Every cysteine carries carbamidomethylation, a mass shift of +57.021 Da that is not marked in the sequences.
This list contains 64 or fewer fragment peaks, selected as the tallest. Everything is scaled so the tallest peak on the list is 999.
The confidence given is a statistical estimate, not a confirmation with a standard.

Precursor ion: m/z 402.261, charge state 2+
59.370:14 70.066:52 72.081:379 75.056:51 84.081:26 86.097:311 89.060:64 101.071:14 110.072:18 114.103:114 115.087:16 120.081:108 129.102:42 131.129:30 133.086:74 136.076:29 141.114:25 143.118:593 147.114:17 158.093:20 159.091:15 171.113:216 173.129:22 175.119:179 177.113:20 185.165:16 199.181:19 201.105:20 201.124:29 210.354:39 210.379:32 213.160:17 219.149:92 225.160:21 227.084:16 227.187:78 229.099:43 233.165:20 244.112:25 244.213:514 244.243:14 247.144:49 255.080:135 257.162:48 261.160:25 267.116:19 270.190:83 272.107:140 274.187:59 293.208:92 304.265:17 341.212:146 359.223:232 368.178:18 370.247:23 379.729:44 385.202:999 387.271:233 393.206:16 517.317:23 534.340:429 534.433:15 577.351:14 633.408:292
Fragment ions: 143.118 a2, 534.340 y4, 72.081 immonium V, 86.097 immonium L/I, 633.408 y5, 387.271 y3, 171.113 b2, 175.119 y1, 120.081 immonium F, 219.149 int. VF-CO, 274.187 y2, 247.144 int. VF, 257.162 y2-NH3, 261.160 int. FL, 370.247 y3-NH3, 517.317 y4-NH3, 158.093 y1-NH3, 233.165 int. FL-CO, 213.160 int. IV, 185.165 int. IV-CO
Best candidate: GIVFLVR
Posterior probability: 0.99
PTMs: none
Intensity explained: 48%
Bonds covered: 5 of 6
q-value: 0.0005
Species: Toxoplasma gondii
Stretches of unproven order: G1-I2

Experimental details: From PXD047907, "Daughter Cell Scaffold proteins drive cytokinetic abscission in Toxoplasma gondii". Organism: Toxoplasma gondii GT1. Conditions of this sample: material: tachyzoites. The proteins were cleaved with trypsin. The mass spectrometer was Q Exactive.